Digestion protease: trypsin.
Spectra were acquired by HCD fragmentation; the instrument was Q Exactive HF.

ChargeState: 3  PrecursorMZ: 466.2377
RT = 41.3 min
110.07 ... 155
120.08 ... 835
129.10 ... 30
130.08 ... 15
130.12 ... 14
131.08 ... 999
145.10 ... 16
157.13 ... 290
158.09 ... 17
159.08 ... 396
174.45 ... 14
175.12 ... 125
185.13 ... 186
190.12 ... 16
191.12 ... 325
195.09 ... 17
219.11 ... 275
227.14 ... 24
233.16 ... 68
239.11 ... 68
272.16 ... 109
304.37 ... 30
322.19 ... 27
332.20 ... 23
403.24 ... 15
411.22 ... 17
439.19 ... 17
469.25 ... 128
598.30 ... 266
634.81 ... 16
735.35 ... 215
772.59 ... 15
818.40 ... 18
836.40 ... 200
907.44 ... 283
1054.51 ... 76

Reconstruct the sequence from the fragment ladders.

For the precursor at m/z 466.2377 in charge state 3+, the neutral mass is 1395.691 Da.

y series, C-terminal end first, starting from the mass of water plus a proton (19.018):
y1 175.12: +156.10 = R
y2 322.19: +147.07 = F
y3 469.25: +147.06 = F
y4 598.30: +129.05 = E
y5 735.35: +137.05 = H
y6 836.40: +101.05 = T
y7 907.44: +71.04 = A
y8 1054.51: +147.07 = F
The gap from the last y ion to the whole peptide (MH+) is 342.19, which corresponds to maybe R + W; order not shown

The b ions, taken from the N-terminus, build up from a proton (1.007):
b2 159.08: +158.07 = maybe A + S, or G + T; order not shown
b3 272.16: +113.08 = L/I

b 272.16 plus y 1054.51 differs from the neutral mass plus two protons by 71.04 = A

Putting the steps together: [158.07 Da]LAFATHEFFR. This is not a full sequence. L = Leu or Ile.

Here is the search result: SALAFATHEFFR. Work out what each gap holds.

SA accounts for the 158.07 gap (calc. 158.069).
Its calculated mass is 1395.694 Da, and the precursor gives 1395.691.

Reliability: very strong, 99%
Assigned peaks:
m/z 110.07: immonium H
m/z 120.08: immonium F
m/z 131.08: a(2)+
m/z 157.13: internal-AL-CO
m/z 158.09: y(1)-NH3+
m/z 159.08: b(2)+
m/z 175.12: y(1)+
m/z 185.13: internal-AL
m/z 191.12: internal-AF-CO
m/z 219.11: internal-AF
m/z 239.11: internal-TH
m/z 272.16: b(3)+
m/z 322.19: y(2)+
m/z 332.20: internal-LAF
m/z 403.24: internal-ALAF
m/z 439.19: internal-ATHE
m/z 469.25: y(3)+
m/z 598.30: y(4)+
m/z 735.35: y(5)+
m/z 818.40: y(6)-H2O+
m/z 836.40: y(6)+
m/z 907.44: y(7)+
m/z 1054.51: y(8)+